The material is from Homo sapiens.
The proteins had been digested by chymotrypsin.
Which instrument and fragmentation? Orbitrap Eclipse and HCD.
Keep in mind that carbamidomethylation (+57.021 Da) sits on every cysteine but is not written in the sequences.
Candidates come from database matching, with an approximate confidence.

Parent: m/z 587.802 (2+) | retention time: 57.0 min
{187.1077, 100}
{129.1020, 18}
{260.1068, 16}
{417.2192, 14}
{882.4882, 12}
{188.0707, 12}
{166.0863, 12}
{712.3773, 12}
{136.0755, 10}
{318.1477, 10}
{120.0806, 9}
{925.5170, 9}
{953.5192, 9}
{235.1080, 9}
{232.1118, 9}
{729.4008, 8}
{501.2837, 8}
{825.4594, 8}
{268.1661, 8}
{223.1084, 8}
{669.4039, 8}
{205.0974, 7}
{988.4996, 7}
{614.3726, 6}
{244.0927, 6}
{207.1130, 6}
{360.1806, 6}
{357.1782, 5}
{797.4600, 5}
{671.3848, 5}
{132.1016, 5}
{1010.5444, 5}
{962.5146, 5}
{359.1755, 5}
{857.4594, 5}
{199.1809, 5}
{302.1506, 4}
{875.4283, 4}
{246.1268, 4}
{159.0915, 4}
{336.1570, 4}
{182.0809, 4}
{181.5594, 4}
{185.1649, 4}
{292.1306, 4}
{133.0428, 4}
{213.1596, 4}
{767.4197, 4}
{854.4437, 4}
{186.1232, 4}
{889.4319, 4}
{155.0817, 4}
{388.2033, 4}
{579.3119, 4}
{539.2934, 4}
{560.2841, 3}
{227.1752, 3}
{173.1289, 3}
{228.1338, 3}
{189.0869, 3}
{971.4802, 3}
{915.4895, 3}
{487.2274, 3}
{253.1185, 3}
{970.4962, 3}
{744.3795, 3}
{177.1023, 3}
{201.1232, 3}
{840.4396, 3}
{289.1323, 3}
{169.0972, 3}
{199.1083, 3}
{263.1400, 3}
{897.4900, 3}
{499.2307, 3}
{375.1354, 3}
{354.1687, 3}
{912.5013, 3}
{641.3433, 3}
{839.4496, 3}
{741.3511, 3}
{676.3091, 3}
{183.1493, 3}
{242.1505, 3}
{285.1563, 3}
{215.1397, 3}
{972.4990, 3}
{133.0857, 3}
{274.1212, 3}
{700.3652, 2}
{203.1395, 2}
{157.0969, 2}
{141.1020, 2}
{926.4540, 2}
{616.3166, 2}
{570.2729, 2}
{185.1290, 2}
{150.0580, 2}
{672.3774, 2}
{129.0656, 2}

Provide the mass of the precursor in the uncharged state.
Applying (m/z − 1.00728) × 2 yields 1173.589 Da.

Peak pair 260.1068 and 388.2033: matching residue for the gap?
Spacing 128.0965 -> lysine (K), residue mass 128.0950.

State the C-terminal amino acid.
Alanine (A).

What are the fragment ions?
187.1077 y2 +PA, 318.1477 y3 +M, 915.4895 y8, 260.1068 b2 +VC, 388.2033 b3 +K, 501.2837 b4 +I, 614.3726 b5 +L, 729.4008 b6 +D, 857.4594 b7 +Q, 988.4996 b8 +M, 169.0972 y2-18, 897.4900 y8-18, 712.3773 b6-17, 839.4496 b7-18, 840.4396 b7-17, 970.4962 b8-18, 971.4802 b8-17, 232.1118 a2, 357.1782 int LDQ, 375.1354 int DQM, 133.0428 Imm-C(cam)

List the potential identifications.
VCKILDQMPA
Estimated probability: 0.99

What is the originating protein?
Dual specificity mitogen-activated protein kinase kinase 4 (MAP2K4, P45985), residues 381 to 390.

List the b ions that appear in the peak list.
b2, b3, b4, b5, b6, b7 and b8.

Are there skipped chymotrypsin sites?
1 left uncut: after L5.

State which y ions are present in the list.
y2, y3 and y8.